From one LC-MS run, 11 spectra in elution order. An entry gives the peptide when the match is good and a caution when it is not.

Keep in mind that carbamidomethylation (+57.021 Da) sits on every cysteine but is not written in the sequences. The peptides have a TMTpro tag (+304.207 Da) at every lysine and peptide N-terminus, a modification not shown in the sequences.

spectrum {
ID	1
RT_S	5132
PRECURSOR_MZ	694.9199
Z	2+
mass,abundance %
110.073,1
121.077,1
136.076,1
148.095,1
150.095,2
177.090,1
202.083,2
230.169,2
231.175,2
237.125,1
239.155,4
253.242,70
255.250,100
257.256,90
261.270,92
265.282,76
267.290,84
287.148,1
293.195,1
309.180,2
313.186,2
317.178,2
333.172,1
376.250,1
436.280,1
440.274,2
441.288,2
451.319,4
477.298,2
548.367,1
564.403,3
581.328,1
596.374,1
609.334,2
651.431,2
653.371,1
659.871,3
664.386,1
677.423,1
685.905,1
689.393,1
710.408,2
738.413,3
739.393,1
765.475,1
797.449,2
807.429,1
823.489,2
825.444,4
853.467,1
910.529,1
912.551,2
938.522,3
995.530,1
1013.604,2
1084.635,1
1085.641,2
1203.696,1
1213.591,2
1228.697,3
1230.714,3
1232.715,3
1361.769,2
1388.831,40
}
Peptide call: ATFNSIK, probability 90%
Peak identities: 376.250 [b1], 451.319 [y1], 477.298 [b2], 564.403 [y2], 596.374 [a3], 651.431 [y3], 685.905 [precursor-H2O++], 738.413 [b4], 765.475 [y4], 797.449 [a5], 807.429 [b5-H2O], 825.444 [b5], 910.529 [a6], 912.551 [y5], 938.522 [b6], 1013.604 [y6], 1388.831 [precursor]

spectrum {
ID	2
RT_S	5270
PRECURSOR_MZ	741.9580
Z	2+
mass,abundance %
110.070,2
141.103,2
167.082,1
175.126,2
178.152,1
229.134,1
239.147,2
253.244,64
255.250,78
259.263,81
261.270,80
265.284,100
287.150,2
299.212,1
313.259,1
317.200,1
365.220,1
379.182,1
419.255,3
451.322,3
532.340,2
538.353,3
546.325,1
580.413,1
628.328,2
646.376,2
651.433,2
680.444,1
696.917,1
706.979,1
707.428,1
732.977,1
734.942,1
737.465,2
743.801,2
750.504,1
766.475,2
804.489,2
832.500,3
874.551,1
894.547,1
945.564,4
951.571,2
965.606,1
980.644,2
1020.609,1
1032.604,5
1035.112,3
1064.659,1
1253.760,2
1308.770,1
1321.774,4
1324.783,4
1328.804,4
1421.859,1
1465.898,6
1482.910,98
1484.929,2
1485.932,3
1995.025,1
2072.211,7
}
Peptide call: NLGGSVISK, probability 90%
Peak identities: 419.255 [b1], 451.322 [y1], 532.340 [b2], 538.353 [y2], 646.376 [b4], 651.433 [y3], 750.504 [y4], 804.489 [a6], 832.500 [b6], 894.547 [y6], 945.564 [b7], 951.571 [y7], 1032.604 [b8], 1064.659 [y8], 1482.910 [precursor]

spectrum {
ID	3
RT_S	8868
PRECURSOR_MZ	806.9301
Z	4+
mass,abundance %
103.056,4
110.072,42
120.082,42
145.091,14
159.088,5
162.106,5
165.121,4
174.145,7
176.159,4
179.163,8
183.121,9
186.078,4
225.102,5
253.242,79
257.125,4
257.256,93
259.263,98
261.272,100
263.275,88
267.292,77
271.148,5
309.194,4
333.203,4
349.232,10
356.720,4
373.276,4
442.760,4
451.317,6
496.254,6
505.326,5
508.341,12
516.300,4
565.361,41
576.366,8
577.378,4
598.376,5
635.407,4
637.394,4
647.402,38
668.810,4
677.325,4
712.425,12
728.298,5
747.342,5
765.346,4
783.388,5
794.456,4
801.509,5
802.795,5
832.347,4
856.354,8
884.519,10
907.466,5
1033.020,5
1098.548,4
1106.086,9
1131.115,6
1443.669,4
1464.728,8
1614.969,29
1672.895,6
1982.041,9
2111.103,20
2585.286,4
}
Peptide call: VTAAPPMGLLPNSHYEQVMTAFGGK, probability 90%
Peak identities: 110.072 [immonium H], 120.082 [immonium F], 356.720 [y4++], 442.760 [y6++], 451.317 [y1], 496.254 [internal PPMGL], 505.326 [b2], 508.341 [y2], 565.361 [y3], 576.366 [b3], 647.402 [b4], 712.425 [y4], 728.298 [internal PNSHYE], 884.519 [y6], 907.466 [y23+++], 1033.020 [y16-H2O++], 1672.895 [b14-H2O], 2111.103 [b17]

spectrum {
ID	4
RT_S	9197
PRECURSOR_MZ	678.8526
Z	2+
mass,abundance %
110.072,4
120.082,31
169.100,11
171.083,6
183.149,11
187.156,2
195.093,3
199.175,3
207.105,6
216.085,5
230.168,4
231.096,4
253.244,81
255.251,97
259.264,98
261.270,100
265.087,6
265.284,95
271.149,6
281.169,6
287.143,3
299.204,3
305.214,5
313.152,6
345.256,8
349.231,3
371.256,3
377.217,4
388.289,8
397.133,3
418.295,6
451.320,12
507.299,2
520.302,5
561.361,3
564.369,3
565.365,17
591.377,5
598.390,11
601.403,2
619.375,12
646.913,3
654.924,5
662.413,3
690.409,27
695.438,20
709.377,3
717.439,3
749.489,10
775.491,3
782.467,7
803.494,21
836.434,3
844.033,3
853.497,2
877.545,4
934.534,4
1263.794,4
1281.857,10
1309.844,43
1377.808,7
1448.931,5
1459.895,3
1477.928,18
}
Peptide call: TNVALMCML, probability 60%; or none of these, probability 40%
Peak identities: 305.214 [tag ion], 520.302 [b2], 591.377 [a3], 619.375 [b3], 662.413 [a4], 690.409 [b4], 803.494 [b5], 934.534 [b6]

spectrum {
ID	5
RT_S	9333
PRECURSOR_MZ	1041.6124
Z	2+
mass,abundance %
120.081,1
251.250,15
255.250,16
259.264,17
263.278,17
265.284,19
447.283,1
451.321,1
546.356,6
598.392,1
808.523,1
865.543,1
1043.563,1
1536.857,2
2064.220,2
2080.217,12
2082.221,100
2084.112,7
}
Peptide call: AAVPEFQGLGPLFK, probability 90%
Peak identities: 120.081 [immonium F], 447.283 [b2], 451.321 [y1], 546.356 [b3], 598.392 [y2], 808.523 [y4], 865.543 [y5], 1536.857 [y11], 2082.221 [precursor]

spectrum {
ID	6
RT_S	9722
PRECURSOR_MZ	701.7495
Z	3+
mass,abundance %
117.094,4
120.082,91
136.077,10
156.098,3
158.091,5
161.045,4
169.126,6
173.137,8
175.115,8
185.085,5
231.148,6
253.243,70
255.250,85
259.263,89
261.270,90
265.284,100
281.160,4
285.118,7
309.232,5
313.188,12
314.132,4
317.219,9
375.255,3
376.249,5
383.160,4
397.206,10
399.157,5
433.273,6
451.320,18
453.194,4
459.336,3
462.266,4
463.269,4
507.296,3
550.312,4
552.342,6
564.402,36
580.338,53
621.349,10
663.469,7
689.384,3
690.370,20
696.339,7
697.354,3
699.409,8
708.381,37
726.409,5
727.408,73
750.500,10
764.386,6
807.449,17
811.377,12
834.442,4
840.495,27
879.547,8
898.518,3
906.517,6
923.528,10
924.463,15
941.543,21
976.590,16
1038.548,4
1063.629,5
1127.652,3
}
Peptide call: AGFFLTVSPESVLK, probability 99%
Peak identities: 120.082 [immonium F], 314.132 [internal SPE], 376.249 [b1], 433.273 [b2], 451.320 [y1], 552.342 [a3], 564.402 [y2], 580.338 [b3], 663.469 [y3], 699.409 [a4], 727.408 [b4], 750.500 [y4], 840.495 [b5], 879.547 [y5], 923.528 [b6-H2O], 941.543 [b6], 976.590 [y6], 1063.629 [y7], 1127.652 [b8]

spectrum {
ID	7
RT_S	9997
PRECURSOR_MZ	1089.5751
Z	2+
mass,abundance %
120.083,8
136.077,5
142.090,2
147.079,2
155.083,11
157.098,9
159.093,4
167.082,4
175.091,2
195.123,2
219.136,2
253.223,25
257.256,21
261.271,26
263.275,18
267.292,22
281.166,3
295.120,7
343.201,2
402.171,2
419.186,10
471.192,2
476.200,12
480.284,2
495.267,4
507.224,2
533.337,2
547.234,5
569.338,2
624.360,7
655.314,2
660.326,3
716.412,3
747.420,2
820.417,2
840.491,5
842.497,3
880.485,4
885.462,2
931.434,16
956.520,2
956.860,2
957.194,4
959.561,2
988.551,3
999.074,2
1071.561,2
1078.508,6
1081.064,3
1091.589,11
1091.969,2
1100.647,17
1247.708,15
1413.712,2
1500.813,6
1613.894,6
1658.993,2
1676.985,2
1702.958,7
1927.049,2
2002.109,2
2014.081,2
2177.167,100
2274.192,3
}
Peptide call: HGDLLFLFPSSLAGPSSE, probability 90%
Peak identities: 120.083 [immonium F], 476.200 [y5], 547.234 [y6], 660.326 [y7], 716.412 [b10++], 840.491 [b5], 880.485 [b14++], 931.434 [y10], 1078.508 [y11], 1081.064 [precursor-NH3++], 1100.647 [b7], 1247.708 [b8], 1500.813 [b11-H2O], 1613.894 [b12-H2O], 1702.958 [b13]

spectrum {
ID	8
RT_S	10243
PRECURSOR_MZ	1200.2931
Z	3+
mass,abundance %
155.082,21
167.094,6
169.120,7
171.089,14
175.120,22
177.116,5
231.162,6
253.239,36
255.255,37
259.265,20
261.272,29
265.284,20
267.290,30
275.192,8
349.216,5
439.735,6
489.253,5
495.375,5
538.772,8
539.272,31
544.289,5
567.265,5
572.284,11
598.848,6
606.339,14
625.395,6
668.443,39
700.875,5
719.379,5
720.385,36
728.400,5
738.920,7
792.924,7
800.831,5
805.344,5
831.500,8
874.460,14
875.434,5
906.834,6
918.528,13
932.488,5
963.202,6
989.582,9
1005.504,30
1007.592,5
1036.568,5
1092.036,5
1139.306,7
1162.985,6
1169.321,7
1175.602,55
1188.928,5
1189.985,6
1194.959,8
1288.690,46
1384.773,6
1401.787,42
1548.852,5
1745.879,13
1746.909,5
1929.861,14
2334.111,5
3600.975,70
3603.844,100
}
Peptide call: DSVNPGMAVLLGCGALSSTCGQLASYP(ox)LALVR at M+1, probability 70%; or DSVNPGM(ox)AVLLGCGALSSTCGQLASYPLALVR at M+1, probability 20%
The peaks do not settle the modification site.
Peak identities (first sequence): 175.120 [y1], 606.339 [b3], 720.385 [b4], 874.460 [b6], 1005.504 [b7], 1175.602 [b9], 1288.690 [b10], 1384.773 [b11-NH3], 1401.787 [b11], 1746.909 [b15], 2334.111 [b21-H2O]

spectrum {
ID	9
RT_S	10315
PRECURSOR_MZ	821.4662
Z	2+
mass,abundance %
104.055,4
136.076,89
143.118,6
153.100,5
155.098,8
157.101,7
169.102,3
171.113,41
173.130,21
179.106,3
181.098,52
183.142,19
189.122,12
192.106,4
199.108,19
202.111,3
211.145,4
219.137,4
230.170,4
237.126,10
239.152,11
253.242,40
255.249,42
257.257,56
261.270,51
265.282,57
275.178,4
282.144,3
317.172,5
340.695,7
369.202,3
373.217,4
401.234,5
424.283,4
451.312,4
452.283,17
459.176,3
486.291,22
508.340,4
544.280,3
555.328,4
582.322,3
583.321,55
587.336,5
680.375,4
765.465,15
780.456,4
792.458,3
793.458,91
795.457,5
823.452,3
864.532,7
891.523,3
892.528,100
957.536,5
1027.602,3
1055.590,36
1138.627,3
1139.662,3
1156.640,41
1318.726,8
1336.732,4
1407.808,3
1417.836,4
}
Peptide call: FMPIVYTPTVGL, probability 99%
Peak identities: 104.055 [immonium M], 136.076 [immonium Y], 171.113 [y2-H2O], 181.098 [internal TP-H2O], 189.122 [y2], 199.108 [internal TP], 211.145 [internal PI], 424.283 [a1], 452.283 [b1], 486.291 [y5], 555.328 [a2], 583.321 [b2], 587.336 [y6], 680.375 [b3], 765.465 [a4], 793.458 [b4], 864.532 [a5], 892.528 [b5], 1055.590 [b6], 1138.627 [b7-H2O], 1156.640 [b7], 1336.732 [b9-H2O]

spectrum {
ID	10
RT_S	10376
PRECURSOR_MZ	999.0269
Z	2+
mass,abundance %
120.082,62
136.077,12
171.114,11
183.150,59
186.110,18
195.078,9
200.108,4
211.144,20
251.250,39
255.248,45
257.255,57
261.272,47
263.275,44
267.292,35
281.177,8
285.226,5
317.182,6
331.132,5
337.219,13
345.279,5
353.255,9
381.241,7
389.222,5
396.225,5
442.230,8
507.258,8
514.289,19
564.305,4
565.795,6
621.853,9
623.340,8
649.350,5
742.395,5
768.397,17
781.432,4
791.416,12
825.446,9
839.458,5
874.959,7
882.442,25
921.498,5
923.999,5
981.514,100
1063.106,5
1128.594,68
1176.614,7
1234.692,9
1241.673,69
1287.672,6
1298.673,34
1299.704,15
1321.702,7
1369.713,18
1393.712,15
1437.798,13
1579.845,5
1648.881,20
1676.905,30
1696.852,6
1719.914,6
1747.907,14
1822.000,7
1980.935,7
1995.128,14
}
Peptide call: MNFANVFIGANPLAVD, probability 99%
Peak identities: 120.082 [immonium F], 396.225 [internal ANPL], 514.289 [y5], 768.397 [b4], 882.442 [b5], 981.514 [b6], 1128.594 [b7], 1241.673 [b8], 1298.673 [b9], 1369.713 [b10], 1676.905 [b13-NH3], 1747.907 [b14-NH3]

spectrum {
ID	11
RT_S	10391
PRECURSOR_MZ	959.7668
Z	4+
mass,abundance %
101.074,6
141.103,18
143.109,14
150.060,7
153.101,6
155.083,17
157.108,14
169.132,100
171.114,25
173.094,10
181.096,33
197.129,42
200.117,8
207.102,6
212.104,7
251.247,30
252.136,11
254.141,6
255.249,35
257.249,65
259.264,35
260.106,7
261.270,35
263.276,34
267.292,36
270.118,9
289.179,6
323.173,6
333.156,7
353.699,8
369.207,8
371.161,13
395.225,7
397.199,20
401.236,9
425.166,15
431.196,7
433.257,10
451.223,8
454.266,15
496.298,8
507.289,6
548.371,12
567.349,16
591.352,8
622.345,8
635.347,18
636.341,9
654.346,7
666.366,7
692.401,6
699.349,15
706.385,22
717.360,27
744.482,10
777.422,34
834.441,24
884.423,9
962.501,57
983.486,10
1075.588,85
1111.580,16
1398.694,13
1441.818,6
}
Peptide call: AMQAAGQIPATALLPTMTPDGLAVTPTPVPVVGSQM, probability 90%
Peak identities: 150.060 [y1], 260.106 [y2-H2O], 395.225 [internal PTPV], 431.196 [internal PTMT], 454.266 [internal PATAL], 507.289 [b2], 567.349 [internal PATALL], 591.352 [internal PTPVPV], 635.347 [b3], 699.349 [y7-H2O], 706.385 [b4], 717.360 [y7], 777.422 [b5], 834.441 [b6], 962.501 [b7], 1075.588 [b8], 1111.580 [y11]

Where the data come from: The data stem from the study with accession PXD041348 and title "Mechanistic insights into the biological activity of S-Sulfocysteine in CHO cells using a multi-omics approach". Sampled organism(s): Cricetulus griseus. Sample conditions: run type: fraction series; strain: CHO-K1 GS; material: cells; extract: tryptic peptides, high pH reversed-phase fraction; fraction: fraction 4. Enzyme: trypsin. For these measurements the instrument was timsTOF Pro.